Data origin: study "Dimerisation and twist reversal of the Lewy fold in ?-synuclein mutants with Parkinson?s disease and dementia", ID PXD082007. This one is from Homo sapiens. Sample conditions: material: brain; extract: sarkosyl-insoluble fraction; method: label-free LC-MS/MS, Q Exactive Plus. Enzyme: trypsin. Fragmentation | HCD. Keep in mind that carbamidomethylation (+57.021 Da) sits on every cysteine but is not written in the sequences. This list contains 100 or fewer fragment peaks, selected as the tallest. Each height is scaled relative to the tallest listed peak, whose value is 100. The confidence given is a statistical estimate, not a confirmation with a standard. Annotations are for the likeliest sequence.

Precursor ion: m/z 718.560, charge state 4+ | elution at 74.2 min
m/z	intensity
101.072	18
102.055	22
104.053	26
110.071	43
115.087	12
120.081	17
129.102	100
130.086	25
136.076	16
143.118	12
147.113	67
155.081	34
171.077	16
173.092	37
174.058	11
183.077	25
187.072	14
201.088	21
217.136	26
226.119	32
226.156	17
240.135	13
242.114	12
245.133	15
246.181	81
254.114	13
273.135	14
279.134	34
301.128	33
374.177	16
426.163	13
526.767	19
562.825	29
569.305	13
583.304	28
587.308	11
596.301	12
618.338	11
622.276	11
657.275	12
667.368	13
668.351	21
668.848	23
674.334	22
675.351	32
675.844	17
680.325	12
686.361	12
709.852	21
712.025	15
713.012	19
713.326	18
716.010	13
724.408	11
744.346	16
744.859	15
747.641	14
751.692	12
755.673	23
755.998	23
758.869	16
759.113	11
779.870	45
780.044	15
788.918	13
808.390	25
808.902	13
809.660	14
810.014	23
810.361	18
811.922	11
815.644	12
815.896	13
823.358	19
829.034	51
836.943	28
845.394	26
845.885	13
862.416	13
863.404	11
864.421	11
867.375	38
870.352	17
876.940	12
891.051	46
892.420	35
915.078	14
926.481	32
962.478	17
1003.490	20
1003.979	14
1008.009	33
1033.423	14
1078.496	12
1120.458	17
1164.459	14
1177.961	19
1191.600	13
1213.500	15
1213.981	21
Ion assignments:
129.102 → y1-H2O
246.181 → y2
147.113 → y1
829.034 → y20³⁺
891.051 → y22³⁺
779.870 → y13²⁺
110.071 → H immonium
867.375 → y21³⁺
173.092 → a2
845.394 → y14²⁺
104.053 → M immonium
130.086 → y1-NH3
183.077 → b2-H2O
810.014 → y19³⁺
755.673 → y18³⁺
102.055 → a1
674.334 → y6
201.088 → b2
101.072 → Q immonium
136.076 → Y immonium
744.346 → y12²⁺
1164.459 → b10-H2O
1033.423 → b9-H2O
426.163 → b5-H2O
254.114 → b3-H2O
680.325 → y11²⁺
587.308 → y5
Best match: EAADGYQRCMMAQYNRHDSPEDVK
How sure: confident, 99%
Runners-up: none found
Modifications: only the fixed ones
Monoisotopic mass: 2870.2170 Da
Share of listed intensity explained: 40%
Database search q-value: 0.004
Species: Homo sapiens
Precursor neutral mass: 2870.211 Da